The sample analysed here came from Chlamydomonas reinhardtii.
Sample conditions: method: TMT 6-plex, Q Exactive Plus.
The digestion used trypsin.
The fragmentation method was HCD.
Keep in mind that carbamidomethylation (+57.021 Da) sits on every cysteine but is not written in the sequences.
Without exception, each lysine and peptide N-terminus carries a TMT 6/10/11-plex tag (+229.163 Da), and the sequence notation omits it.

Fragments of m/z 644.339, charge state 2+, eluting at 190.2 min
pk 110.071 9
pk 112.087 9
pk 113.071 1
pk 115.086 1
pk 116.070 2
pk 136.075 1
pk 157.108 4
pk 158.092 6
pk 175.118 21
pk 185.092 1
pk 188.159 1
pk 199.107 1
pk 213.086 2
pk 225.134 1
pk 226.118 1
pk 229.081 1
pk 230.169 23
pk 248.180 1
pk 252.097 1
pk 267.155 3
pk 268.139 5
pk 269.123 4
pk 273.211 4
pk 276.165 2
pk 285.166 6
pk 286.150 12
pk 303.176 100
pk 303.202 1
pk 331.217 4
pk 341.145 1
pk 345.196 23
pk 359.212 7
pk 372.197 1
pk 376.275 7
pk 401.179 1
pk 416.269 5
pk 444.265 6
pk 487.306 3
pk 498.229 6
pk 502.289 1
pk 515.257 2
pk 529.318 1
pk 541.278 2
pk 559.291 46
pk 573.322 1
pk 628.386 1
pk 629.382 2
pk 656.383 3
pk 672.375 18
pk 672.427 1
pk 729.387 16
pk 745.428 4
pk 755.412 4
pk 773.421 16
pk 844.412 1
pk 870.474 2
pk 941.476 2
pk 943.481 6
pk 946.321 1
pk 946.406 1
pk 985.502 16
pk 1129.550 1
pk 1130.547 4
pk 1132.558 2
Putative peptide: DVDLTPDQR (99%)
Modified residues: only the fixed ones
Chemical formula: C51[13C]4H91N14[15N]O20
Share of listed intensity explained: 81%
Bond coverage: 8 of 8
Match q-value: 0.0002
Protein match: AAA+ ATPase domain-containing protein (CHLRE_02g107050v5, A0A2K3E2P7)
Position in protein: 2647-2655
Order not fixed by the main ion series: none
Ion assignments:
175.118	y_1
303.176	y_2
515.257	y_4
729.387	y_6
844.412	y_7
943.481	y_8
345.196	b_1
444.265	b_2
559.291	b_3
672.375	b_4
773.421	b_5
870.474	b_6
985.502	b_7
157.108	y_1-H2O
158.092	y_1-NH3
285.166	y_2-H2O
286.150	y_2-NH3
401.179	y_3-NH3
498.229	y_4-NH3
541.278	b_3-H2O
755.412	b_5-H2O
416.269	a_2
745.428	a_5
185.092	int(PD-CO)
199.107	int(TP)
213.086	int(PD)
341.145	int(PDQ)
112.087	immonium R-NH3
230.169	whole tag